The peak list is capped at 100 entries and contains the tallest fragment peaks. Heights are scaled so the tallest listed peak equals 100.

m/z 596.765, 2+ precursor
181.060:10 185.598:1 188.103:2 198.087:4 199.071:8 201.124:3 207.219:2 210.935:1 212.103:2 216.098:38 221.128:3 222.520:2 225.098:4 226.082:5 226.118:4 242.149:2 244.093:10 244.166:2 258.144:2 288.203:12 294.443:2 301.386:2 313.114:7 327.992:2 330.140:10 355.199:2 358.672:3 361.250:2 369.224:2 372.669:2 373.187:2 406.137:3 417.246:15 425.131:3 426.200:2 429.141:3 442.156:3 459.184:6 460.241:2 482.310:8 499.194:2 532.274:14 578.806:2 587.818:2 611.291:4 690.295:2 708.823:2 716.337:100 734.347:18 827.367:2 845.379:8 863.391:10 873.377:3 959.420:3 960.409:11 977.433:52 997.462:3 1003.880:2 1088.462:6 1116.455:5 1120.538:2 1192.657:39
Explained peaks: a2 188.103, b2-H2O 198.087, b2-NH3 199.071, b2 216.098, internal NE-H2O 226.082, internal NE 244.093, y2 288.203, b3-NH3 313.114, b3 330.140, y5-H2O++ 358.672, y3 417.246, b4-NH3 442.156, b4 459.184, y4 532.274, y5-H2O 716.337, y5 734.347, y6-H2O 845.379, y6 863.391, y7-H2O 959.420, y7-NH3 960.409, y7 977.433, y8-NH3 1088.462
Suggested sequence: SQNEW(+15.99)DELR (90%)
Matched intensity: 71% | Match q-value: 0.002 | From protein: Nucleoporin NUP82 (NUP82, P40368) | Observed mass: 1191.515 Da

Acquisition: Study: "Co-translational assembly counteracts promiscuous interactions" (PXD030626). Organism: Saccharomyces cerevisiae. Sample details: material: affinity pull-down eluate. Cleaved with trypsin. Instrument of acquisition: Orbitrap Fusion Lumos. Note that fragments of known charge are reported as if singly charged.